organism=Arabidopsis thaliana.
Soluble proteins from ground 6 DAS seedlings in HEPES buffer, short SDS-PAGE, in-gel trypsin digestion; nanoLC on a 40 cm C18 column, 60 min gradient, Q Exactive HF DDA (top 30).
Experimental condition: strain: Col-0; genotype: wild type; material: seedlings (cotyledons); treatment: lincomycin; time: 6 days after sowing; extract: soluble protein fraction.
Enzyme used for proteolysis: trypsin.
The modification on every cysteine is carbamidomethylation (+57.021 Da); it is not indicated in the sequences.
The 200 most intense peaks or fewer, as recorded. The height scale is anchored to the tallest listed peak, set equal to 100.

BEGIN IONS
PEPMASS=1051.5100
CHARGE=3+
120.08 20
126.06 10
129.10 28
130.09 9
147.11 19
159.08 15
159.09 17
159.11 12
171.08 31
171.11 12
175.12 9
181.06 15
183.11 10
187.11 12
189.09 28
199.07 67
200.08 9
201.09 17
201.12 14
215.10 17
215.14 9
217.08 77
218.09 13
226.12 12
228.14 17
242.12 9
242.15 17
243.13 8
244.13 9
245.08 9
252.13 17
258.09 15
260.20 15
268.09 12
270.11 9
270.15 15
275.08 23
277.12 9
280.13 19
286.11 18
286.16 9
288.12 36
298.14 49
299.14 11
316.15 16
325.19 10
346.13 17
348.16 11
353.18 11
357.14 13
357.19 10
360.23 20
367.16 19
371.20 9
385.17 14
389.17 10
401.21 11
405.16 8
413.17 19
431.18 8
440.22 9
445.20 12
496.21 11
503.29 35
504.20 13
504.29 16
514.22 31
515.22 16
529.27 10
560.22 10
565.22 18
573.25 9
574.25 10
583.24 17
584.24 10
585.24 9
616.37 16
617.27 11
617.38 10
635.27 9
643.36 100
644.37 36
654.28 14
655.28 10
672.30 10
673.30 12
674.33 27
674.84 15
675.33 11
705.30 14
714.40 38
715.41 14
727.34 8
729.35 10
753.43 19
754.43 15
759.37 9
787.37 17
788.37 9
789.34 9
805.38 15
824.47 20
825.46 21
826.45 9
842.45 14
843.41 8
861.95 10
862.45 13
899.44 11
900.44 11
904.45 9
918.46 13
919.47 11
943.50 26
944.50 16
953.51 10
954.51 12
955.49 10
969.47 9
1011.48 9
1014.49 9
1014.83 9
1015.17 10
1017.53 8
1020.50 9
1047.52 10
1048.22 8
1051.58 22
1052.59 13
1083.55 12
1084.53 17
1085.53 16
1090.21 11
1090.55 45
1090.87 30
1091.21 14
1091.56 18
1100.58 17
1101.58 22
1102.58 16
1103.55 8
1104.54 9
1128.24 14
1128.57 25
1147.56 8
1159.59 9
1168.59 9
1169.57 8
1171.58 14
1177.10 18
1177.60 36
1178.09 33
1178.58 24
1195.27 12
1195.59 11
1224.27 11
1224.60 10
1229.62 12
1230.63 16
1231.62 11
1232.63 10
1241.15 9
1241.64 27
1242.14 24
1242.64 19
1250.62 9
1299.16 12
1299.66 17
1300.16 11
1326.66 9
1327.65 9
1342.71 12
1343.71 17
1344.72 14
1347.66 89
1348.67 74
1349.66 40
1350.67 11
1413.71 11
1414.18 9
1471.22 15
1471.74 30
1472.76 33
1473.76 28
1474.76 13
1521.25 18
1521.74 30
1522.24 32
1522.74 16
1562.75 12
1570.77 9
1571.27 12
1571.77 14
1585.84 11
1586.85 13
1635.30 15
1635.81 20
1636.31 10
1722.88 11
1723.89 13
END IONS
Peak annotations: 147.11 y(1)+; 360.23 y(4)+; 643.36 y(6)+; 714.40 y(7)+; 842.45 y(8)+; 943.50 y(9)+; 1250.62 y(11)+; 1347.66 y(12)+; 674.33 y(12)++; 1562.75 y(14)+; 201.12 b(2)+; 401.21 b(4)+; 805.38 b(8)+; 918.46 b(9)+; 1017.53 b(10)+; 129.10 y(1)-H2O+; 130.09 y(1)-NH3+; 529.27 y(5)-NH3+; 729.35 y(13)-H2O++; 183.11 b(2)-H2O+; 787.37 b(8)-H2O+; 1413.71 b(13)-NH3+; 242.15 internal AGI; 270.11 internal SEA-H2O; 288.12 internal SEA; 348.16 internal EAF; 371.20 internal EAGI; 405.16 internal PCF; 574.25 internal WINC; 705.30 internal PCFTQA; 120.08 immonium F; 159.09 immonium W; 644.37 y(6)+ isotope; 674.84 y(12)++ isotope; 675.33 y(12)++ 2nd isotope; 715.41 y(7)+ isotope; 788.37 b(8)-H2O+ isotope; 919.47 b(9)+ isotope; 944.50 y(9)+ isotope; 1348.67 y(12)+ isotope; 1349.66 y(12)+ 2nd isotope; 1350.67 y(12)+ 3rd isotope
Possible sequences:
- ISEAFEAGIVWINCSQPCFTQAPWGGVK: strong
Calculated monoisotopic mass: 3151.4896 Da; Bonds covered: 14 of 27; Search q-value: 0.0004; Species: Arabidopsis thaliana; Measured neutral mass: 3151.508 Da; Residues whose order the peaks leave open: I1-S2, E3-A4, F5-G8, W11-C14, S15-Q16, C18-F19, P23-W24, G25-V27